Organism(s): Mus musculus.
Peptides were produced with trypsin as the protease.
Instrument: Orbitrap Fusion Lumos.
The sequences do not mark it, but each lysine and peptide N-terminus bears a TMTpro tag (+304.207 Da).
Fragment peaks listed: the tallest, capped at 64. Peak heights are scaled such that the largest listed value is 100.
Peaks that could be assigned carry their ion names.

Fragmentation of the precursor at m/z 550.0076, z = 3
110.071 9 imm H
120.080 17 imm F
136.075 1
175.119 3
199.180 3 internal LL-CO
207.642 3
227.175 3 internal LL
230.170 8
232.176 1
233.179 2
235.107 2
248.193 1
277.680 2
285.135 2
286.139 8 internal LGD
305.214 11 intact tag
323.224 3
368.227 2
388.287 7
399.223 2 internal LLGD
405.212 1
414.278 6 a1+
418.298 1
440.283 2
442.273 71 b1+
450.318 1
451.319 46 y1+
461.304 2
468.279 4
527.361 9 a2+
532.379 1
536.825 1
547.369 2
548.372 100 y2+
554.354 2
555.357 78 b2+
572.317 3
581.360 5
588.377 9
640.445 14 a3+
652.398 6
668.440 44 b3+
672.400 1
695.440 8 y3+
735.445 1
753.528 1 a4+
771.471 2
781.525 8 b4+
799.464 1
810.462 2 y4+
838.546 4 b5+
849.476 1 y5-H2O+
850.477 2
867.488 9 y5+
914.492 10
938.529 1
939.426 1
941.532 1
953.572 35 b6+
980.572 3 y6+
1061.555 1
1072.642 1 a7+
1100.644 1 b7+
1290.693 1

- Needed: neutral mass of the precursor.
  1647.001 Da, from (m/z − 1.00728) × 3.

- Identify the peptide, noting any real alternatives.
  1. HLLLGDFPK | 99%

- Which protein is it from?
  Lysocardiolipin acyltransferase 1 (Lclat1, Q3UN02), residues 233 to 241.

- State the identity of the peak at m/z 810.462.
  Identity of m/z 810.462: y4+ - the last 4 residues (DFPK), charge 1+.

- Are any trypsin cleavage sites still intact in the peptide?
  No missed sites.

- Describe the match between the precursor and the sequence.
  Using the theoretical m/z of 550.0074, one obtains an error of +0.3 ppm.